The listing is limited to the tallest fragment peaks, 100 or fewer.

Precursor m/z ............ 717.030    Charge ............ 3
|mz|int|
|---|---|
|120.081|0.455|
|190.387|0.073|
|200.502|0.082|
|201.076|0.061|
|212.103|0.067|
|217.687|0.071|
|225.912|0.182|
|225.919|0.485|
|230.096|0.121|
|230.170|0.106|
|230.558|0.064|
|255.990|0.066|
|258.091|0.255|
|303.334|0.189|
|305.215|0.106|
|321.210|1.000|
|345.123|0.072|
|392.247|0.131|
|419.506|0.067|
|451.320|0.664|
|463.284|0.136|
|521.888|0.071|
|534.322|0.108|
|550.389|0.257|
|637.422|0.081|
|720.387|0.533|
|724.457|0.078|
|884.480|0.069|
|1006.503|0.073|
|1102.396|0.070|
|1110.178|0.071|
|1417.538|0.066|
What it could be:
1. (tmtpro)-SAAGEFADDPC(cam)SSVK(tmtpro) (99%)
Modified residues: a TMTpro tag on the N-terminus, carbamidomethylation on C11 and a TMTpro tag on K15 | Molecular formula: C79[13C]14H147N19[15N]4O32S | Share of listed intensity explained: 52% | Cleavages seen: 9 of 14 | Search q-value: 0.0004 | Neutral mass: 2148.068 Da | Stretches of unproven order: G4-E5, F6-P10
Peak labels: 451.320 [y1+], 550.389 [y2+], 637.422 [y3+], 724.457 [y4+], 884.480 [y5+], 392.247 [b1+], 463.284 [b2+], 534.322 [b3+], 720.387 [b5+], 230.096 [int. PC(cam)-CO], 258.091 [int. PC(cam)], 345.123 [int. PC(cam)S], 120.081 [immonium F], 305.215 [intact tag]

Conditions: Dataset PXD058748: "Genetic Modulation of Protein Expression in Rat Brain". This sample is of Rattus norvegicus origin. Experimental condition: material: whole brain. Proteolysis: trypsin. Note that the data were acquired on Orbitrap Fusion with HCD fragmentation.